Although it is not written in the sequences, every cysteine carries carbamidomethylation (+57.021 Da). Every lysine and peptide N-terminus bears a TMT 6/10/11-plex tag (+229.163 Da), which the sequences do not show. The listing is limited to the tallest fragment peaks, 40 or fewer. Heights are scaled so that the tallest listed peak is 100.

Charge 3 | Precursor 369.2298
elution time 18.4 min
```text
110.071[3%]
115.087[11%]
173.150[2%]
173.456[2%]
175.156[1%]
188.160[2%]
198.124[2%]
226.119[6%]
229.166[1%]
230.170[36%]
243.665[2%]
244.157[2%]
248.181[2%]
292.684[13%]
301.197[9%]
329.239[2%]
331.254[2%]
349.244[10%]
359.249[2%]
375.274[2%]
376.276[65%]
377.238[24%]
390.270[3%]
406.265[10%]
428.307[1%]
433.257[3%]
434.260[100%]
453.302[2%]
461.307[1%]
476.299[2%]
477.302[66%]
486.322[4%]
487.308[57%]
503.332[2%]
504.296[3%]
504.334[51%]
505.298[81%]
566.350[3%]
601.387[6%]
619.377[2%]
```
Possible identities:
  AFGPAGK, probability 70%
Marked peaks:
mz,ion
376.276,y_1
504.334,y_3
601.387,y_4
301.197,y_4²⁺
505.298,b_3
359.249,y_1-NH3
486.322,y_3-H2O
487.308,y_3-NH3
244.157,y_3-NH3²⁺
292.684,y_4-NH3²⁺
477.302,a_3
226.119,GPA internal
230.170,tag ion

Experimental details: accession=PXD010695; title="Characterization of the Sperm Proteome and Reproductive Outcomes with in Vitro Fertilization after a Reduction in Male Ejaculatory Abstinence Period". Organism of origin: Homo sapiens. Sample details: material: sperm from semen; clinical group: normal. Cleaved with trypsin. Mass spectrometer Orbitrap Fusion, fragmentation HCD.